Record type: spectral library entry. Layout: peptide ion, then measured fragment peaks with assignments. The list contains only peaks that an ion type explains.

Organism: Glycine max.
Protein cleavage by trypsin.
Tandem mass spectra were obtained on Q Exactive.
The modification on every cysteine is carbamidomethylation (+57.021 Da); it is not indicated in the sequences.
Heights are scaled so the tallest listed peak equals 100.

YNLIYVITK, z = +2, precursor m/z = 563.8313
84.082: 21 immonium K-NH3
86.097: 100 immonium L/I
87.056: 3 immonium N
129.103: 27 y(1)-H2O
130.087: 7 y(1)-NH3
136.076: 86 immonium Y
147.113: 11 y(1)
199.181: 3 int. LI-CO
200.139: 3 int. NL-CO
215.140: 3 int. IT
227.176: 10 int. LI
228.135: 7 int. NL
235.144: 7 int. YV-CO
248.160: 13 y(2)
261.087: 8 b(2)-NH3
263.139: 8 int. YV
277.155: 11 int. IY
278.114: 26 b(2)
361.245: 8 y(3)
376.225: 6 int. IYV
390.238: 6 int. LIY
623.375: 6 y(5)
Confidence: high

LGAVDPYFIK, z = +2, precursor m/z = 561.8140
84.081: 4 immonium K-NH3
86.097: 100 immonium L/I
101.071: 3 int. GA-CO
120.081: 8 immonium F
129.066: 4 int. GA
129.103: 5 y(1)-H2O
130.087: 5 y(1)-NH3
136.076: 13 immonium Y
143.118: 18 a(2)
147.113: 10 y(1)
171.113: 43 b(2)
213.086: 3 int. DP
215.103: 3 int. VD
233.129: 9 int. PY-CO
242.150: 15 b(3)
260.197: 5 y(2)
261.123: 19 int. PY
286.139: 3 int. AVD
311.139: 3 int. YF
376.151: 9 int. DPY
407.266: 9 y(3)
408.192: 18 int. PYF
521.276: 3 int. PYFI
523.218: 5 int. DPYF
667.382: 22 y(5)
782.407: 4 y(6)
Confidence: high